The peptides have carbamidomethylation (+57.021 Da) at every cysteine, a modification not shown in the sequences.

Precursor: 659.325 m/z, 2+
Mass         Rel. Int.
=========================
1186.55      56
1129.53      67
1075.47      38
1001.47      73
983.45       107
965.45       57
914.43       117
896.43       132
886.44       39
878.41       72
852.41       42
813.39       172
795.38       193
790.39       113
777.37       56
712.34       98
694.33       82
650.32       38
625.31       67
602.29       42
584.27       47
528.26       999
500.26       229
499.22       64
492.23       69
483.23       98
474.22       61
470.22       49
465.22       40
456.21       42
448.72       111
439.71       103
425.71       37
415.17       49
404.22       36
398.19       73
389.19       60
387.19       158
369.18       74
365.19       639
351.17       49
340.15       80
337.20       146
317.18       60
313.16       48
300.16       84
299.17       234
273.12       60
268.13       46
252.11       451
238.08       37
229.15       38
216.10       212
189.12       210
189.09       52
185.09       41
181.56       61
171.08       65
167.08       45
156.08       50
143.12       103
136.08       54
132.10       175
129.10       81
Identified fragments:
| m/z | ion |
|---|---|
| 132.10 | y1 +L |
| 189.12 | y2 +G |
| 317.18 | y3 +Q |
| 404.22 | y4 +S |
| 790.39 | y8 |
| 252.11 | b3 +GGH |
| 365.19 | b4 +L |
| 528.26 | b5 +Y |
| 625.31 | b6 +P |
| 313.16 | b6++ |
| 712.34 | b7 +S |
| 813.39 | b8 +T |
| 914.43 | b9 +T |
| 1001.47 | b10 +S |
| 1129.53 | b11 +Q |
| 1186.55 | b12 +G |
| 299.17 | y3-H2O |
| 300.16 | y3-NH3 |
| 387.19 | y4-NH3 |
| 694.33 | b7-H2O |
| 795.38 | b8-H2O |
| 398.19 | b8-H2O++ |
| 896.43 | b9-H2O |
| 448.72 | b9-H2O++ |
| 983.45 | b10-H2O |
| 492.23 | b10-H2O++ |
| 337.20 | a4 |
| 500.26 | a5 |
| 886.44 | a9 |
| 650.32 | prec-H2O++ |
| 167.08 | internal PS-H2O |
| 171.08 | internal ST-H2O |
| 185.09 | internal PS |
| 189.09 | internal ST |
| 216.10 | internal SQ |
| 273.12 | internal SQG |
| 136.08 | Imm-Y |
Matches: {"GGHLYPSTTSQGL": "confident, 99%"}
Chemical formula: C57H88N16O20; Monoisotopic mass: 1316.6361 Da; Taxon: Homo sapiens; Observed mass: 1316.635 Da; Specificity: one end was not made by the enzyme

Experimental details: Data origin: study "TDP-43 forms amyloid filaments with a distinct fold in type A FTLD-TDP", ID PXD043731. This one is from Homo sapiens. Digested with chymotrypsin. Instrument: Orbitrap Eclipse, HCD.